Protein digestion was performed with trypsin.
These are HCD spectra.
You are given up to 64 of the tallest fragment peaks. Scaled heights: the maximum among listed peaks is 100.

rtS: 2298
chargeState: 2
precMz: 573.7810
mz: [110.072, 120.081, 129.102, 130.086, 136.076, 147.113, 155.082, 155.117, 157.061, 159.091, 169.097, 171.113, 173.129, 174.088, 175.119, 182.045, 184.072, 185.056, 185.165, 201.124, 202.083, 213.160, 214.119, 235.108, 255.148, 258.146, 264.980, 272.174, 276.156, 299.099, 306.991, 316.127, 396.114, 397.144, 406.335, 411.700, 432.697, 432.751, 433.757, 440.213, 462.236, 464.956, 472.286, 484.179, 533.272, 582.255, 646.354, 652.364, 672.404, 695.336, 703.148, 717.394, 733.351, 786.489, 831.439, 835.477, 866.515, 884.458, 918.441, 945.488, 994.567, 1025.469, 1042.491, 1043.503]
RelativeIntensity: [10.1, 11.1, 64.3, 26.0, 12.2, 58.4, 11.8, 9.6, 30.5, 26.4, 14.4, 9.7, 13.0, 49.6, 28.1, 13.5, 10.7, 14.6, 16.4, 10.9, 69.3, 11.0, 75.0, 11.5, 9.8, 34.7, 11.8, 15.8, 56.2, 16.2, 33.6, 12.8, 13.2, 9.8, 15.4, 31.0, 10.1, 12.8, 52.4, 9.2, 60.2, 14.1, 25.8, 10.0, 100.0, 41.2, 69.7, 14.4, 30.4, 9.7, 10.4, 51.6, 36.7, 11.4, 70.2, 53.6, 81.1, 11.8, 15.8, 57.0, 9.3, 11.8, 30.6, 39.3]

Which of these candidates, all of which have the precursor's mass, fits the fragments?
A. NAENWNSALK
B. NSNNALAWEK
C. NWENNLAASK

B, which is NSNNALAWEK. b and y ions with a match: 1 for A, 10 for B and 2 for C.

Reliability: secure
Fragment matches: y1 147.113 | y2 276.156 | y3 462.236 | y4 533.272 | y5 646.354 | y6 717.394 | y7 831.439 | y8 945.488 | b2 202.083 | b3 316.127 | y1-18 129.102 | y1-17 130.086 | y2-18 258.146 | b2-18 184.072 | b2-17 185.056 | b3-17 299.099 | b5-17 484.179 | a2 174.088 | imm W 159.091